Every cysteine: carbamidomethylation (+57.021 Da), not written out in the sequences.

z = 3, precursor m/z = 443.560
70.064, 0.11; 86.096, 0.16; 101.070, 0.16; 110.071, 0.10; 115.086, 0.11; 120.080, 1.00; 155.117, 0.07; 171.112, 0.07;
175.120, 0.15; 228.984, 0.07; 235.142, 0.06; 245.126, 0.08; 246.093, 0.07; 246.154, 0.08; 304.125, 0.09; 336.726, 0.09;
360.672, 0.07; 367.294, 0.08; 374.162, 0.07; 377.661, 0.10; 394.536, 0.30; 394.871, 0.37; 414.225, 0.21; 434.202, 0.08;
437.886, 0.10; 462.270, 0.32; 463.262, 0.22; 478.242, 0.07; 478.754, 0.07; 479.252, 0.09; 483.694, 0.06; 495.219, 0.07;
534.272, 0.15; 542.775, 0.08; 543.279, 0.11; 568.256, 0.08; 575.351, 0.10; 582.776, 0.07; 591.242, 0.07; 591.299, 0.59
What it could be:
  FPEQHDLSSLR - near certain
Calculated monoisotopic mass: 1327.6521 Da | Matched intensity: 71% | Observed mass: 1327.658 Da | Order taken from the database: H5-D6, S8-L10
Assignments: 175.120 = y1, 462.270 = y4, 575.351 = y5, 414.225 = y7^2, 478.242 = y8^2, 542.775 = y9^2, 591.299 = y10^2, 394.536 = y10^3, 245.126 = b2, 377.661 = b6^2, 434.202 = b7^2, 582.776 = y10-NH3^2, 437.886 = p-NH3^3, 70.064 = imm(P), 86.096 = imm(L/I), 101.070 = imm(Q), 110.071 = imm(H), 120.080 = imm(F), 394.871 = y10^3 iso1, 543.279 = y9^2 iso1

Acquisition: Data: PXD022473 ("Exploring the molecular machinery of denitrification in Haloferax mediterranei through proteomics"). The sample was sourced from Haloferax mediterranei ATCC 33500. Experimental condition: strain: R-4 (ATCC 33500); material: membrane fraction (detergent micelles); genotype: wild type; treatment: anaerobic with 50 mM nitrate (denitrifying); time: 6 days anaerobic incubation; medium: 20% salt water with 0.5% yeast extract; extract: Triton X-100 solubilised membrane proteins; method: reversed-phase peptide LC, positive ESI QTOF, Auto MS/MS. Enzyme: trypsin. Acquired with CID fragmentation.